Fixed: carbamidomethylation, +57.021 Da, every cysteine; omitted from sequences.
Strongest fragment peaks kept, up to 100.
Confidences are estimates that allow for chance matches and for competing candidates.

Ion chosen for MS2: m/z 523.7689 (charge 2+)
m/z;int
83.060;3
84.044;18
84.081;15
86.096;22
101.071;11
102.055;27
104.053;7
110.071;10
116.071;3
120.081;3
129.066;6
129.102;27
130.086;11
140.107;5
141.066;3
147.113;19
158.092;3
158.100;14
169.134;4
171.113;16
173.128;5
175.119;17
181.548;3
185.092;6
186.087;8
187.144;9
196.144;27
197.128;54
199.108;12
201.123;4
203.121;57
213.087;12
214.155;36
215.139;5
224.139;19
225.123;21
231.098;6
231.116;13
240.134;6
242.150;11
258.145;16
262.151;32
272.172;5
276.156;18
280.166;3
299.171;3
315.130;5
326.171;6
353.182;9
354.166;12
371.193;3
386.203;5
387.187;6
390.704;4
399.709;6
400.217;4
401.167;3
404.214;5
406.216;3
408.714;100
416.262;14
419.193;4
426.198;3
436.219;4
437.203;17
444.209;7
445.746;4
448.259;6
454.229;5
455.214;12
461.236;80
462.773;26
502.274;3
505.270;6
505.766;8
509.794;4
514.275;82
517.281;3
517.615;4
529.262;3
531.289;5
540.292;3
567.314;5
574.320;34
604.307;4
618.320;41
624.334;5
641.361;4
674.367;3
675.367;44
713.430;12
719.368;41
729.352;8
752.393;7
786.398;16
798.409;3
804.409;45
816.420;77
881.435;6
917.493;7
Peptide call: MVPTSDK(+56.03)GR (probable)
Mods: propionylation on K7
Elemental formula: C43H75N13O15S
Precursor mass error: +0.6 ppm
Matched intensity: 27%
Bonds covered: 6 of 8
From protein: Elongation factor 2 (EEF2, P13639)
Location: 401-409
Observed mass: 1045.523 Da
Stretches of unproven order: M1-V2, K7-G8
Matched peaks: 104.053: M immonium; 158.092: y1-NH3; 175.119: y1; 203.121: a2; 231.116: b2; 387.187: internal SDK(+56.03); 399.709: y7-H2O++; 401.167: internal PTSD; 408.714: y7++; 416.262: y3; 444.209: internal SDK(+56.03)G; 531.289: y4; 618.320: y5; 719.368: y6; 798.409: y7-H2O; 816.420: y7

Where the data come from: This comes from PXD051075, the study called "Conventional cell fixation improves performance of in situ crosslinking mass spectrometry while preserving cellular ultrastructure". Species listed for the study: Escherichia coli and Homo sapiens. Sample details: strain: A549; material: cells; treatment: no fixation; dose: 1 mM labeling reagent; time: 30 min labeling; medium: Ham's F-12K with 10% FBS. The enzyme used for digestion was trypsin. MS2 spectra: HCD, acquired on Orbitrap Eclipse.